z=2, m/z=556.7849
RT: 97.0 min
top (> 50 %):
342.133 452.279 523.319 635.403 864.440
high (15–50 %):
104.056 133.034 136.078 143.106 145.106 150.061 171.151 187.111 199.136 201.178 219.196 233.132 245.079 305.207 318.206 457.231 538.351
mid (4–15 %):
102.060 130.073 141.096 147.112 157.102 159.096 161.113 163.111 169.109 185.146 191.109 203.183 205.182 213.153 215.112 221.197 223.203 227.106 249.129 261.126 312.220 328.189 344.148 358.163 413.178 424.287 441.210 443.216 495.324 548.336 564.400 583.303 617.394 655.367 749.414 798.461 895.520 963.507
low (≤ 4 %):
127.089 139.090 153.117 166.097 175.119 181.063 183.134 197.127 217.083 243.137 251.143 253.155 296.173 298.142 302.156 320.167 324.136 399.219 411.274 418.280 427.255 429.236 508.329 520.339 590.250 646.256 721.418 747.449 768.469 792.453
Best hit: (+304.21)-FAPEDVM (good)
Formula: C43[13C]7H77N10[15N]O15S
Monoisotopic mass: 1111.5527 Da
Share of listed intensity explained: 34%
Bonds covered: 5 of 6
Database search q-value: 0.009
Precursor neutral mass: 1111.555 Da
Specificity: one end was not made by the enzyme
Order taken from the database: P3-E4
Fragment annotation: imm(M) = 104.056, y1 = 150.061, y2 = 249.129, internal APE = 298.142, internal EDV = 344.148, a1 = 424.287, b1 = 452.279, a2 = 495.324, b2 = 523.319, y5 = 590.250, a4 = 721.418, b4 = 749.414, b5 = 864.440, b6 = 963.507

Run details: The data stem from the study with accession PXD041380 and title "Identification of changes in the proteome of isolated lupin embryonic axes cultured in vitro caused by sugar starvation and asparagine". Organisms in this study: Lupinus albus and Lupinus mutabilis. Sample details: material: embryonic axes; time: 96 h in vitro culture; medium: Heller medium. Protease used: trypsin. Recorded on Q Exactive.